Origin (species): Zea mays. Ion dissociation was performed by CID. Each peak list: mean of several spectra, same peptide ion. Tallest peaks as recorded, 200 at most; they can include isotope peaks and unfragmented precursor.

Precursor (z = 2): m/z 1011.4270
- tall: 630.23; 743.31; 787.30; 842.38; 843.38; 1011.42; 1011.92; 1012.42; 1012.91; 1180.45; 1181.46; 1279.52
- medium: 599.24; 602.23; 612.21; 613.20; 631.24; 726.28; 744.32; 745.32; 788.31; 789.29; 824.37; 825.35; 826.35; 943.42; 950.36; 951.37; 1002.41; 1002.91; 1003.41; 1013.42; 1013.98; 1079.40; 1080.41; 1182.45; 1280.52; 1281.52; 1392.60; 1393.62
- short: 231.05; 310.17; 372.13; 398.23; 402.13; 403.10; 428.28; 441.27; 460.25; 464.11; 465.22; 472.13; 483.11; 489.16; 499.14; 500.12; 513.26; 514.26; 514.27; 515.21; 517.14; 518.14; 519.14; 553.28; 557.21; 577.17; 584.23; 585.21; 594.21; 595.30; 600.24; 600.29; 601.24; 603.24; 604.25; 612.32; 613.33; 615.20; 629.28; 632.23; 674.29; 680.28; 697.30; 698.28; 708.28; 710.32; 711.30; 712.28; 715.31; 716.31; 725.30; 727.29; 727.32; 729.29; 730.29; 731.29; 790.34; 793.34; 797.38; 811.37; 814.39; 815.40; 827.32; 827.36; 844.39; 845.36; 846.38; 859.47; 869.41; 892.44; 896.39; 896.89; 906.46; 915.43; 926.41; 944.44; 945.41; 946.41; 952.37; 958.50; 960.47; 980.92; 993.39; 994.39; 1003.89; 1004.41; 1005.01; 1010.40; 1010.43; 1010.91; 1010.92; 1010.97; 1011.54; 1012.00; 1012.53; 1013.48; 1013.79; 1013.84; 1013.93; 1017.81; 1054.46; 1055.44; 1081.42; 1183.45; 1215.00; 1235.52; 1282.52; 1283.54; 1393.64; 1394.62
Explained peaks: 310.17 = y2 +YK, 599.24 = y4 +C(+57.02)E, 787.30 = y6 +GM, 950.36 = y7 +Y, 1079.40 = y8 +E, 1180.45 = y9 +T, 1279.52 = y10 +V, 1392.60 = y11 +L, 896.39 = y15++, 403.10 = b4, 517.14 = b5 +N, 630.23 = b6 +L, 743.31 = b7 +L, 842.38 = b8 +V, 943.42 = b9 +T, 1235.52 = b11 +EY, 712.28 = y5-H2O, 499.14 = b5-H2O, 500.12 = b5-NH3, 612.21 = b6-H2O, 613.20 = b6-NH3, 725.30 = b7-H2O, 726.28 = b7-NH3, 824.37 = b8-H2O, 825.35 = b8-NH3, 926.41 = b9-NH3, 1054.46 = b10-H2O, 1055.44 = b10-NH3, 489.16 = a5, 602.23 = a6, 715.31 = a7, 814.39 = a8, 915.43 = a9, 1002.41 = parent-H2O++, 1011.42 = parent++, 398.23 = internal GNLL, 402.13 = internal DN(+0.98)GN, 518.14 = b5 M+1, 519.14 = b5 M+2, 600.24 = y4 M+1, 603.24 = a6 M+1, 604.25 = a6 M+2, 631.24 = b6 M+1, 632.23 = b6 M+2, 727.29 = b7-NH3 M+1, 744.32 = b7 M+1, 745.32 = b7 M+2, 788.31 = y6 M+1, 815.40 = a8 M+1, 826.35 = b8-NH3 M+1, 827.36 = b8-NH3 M+2, 843.38 = b8 M+1, 844.39 = b8 M+2, 896.89 = y15++ M+1, 951.37 = y7 M+1, 952.37 = y7 M+2, 1002.91 = parent-H2O++ M+1, 1003.41 = parent-H2O++ M+2, 1011.92 = parent++ M+1, 1012.42 = parent++ M+2, 1012.91 = parent++ M+3, 1080.41 = y8 M+1, 1081.42 = y8 M+2, 1181.46 = y9 M+1, 1182.45 = y9 M+2, 1183.45 = y9 M+3, 1280.52 = y10 M+1, 1281.52 = y10 M+2, 1282.52 = y10 M+3, 1393.62 = y11 M+1, 1394.62 = y11 M+2
Best hit: DDN(+0.98)GNLLVTEYGMC(+57.02)EYK
Assignment confidence: 0.90
Close rivals: DDNGN(+0.98)LLVTEYGMC(+57.02)EYK (confidence 0.05)
The doubt is over which residue is modified.
Mods: deamidation on N3 and carbamidomethylation on C14 | Elemental formula: C85H128N20O33S2 | Bond coverage: 11 of 16 | Residues the ladder does not order: N3-G4, G12-M13, C14-E15, Y16-K17